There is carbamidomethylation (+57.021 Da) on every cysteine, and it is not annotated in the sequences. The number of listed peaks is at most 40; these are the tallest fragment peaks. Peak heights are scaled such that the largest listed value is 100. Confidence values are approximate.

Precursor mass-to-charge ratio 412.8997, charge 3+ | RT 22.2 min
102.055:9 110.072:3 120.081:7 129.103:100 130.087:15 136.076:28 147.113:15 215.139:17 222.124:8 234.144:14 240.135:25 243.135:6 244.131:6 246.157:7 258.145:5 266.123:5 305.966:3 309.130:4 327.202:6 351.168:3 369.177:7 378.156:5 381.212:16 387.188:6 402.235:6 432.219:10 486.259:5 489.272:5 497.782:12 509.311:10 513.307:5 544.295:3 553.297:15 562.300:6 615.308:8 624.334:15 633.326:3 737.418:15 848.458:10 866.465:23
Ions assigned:
ion	m/z
y(1)	147.113
y(2)	234.144
y(3)	381.212
y(4)	509.311
y(5)	624.334
y(6)	737.418
y(7)	866.465
y(8)++	497.782
y(9)++	562.300
b(2)	243.135
y(1)-H2O	129.103
y(1)-NH3	130.087
y(4)-H2O++	246.157
y(7)-H2O	848.458
y(8)-NH3++	489.272
y(9)-H2O++	553.297
a(2)	215.139
internal EK-H2O	240.135
internal DK	244.131
internal EK	258.145
internal EKE-H2O	369.177
internal EKE	387.188
internal KEID	486.259
immonium E	102.055
immonium F	120.081
Assignment: IEKEIDKFSK
Estimated probability: 0.99
Elemental formula: C56H93N13O18
Monoisotopic mass: 1235.6762 Da
Precursor mass error: +0.9 ppm
Explained intensity: 79%
Precursor neutral mass: 1235.677 Da

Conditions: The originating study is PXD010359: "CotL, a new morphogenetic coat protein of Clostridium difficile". The biological material was derived from Clostridioides difficile 630. Conditions of this sample: strain: 630; material: spores; extract: total spore proteins, urea 8 M. Digested with trypsin. Peptides were fragmented with HCD and the spectra were recorded on Q Exactive HF.